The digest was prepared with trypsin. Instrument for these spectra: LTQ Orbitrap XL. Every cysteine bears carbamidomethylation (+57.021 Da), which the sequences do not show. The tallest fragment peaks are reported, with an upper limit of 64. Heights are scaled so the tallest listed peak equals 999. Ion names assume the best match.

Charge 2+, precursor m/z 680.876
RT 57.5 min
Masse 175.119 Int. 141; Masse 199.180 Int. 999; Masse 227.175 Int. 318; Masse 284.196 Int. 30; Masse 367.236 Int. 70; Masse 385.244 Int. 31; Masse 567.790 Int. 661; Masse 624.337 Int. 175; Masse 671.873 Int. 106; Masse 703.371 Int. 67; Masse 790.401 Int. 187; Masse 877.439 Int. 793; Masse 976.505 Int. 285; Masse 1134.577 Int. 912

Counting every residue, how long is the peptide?
It contains 13 residues.

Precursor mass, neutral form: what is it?
The calculation (m/z − 1.00728) × 2 returns 1359.737 Da.

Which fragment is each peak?
175.12 [y1], 703.37 [y6], 790.40 [y7], 877.44 [y8], 976.51 [y9], 1134.58 [y11], 567.79 [y11 2+], 624.34 [y12 2+], 227.18 [b2], 284.20 [b3], 385.24 [b4], 367.24 [b4-H2O], 199.18 [a2], 671.87 [parent-H2O 2+]

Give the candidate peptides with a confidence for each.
{"LIGTVSSAEKAER": "confident"}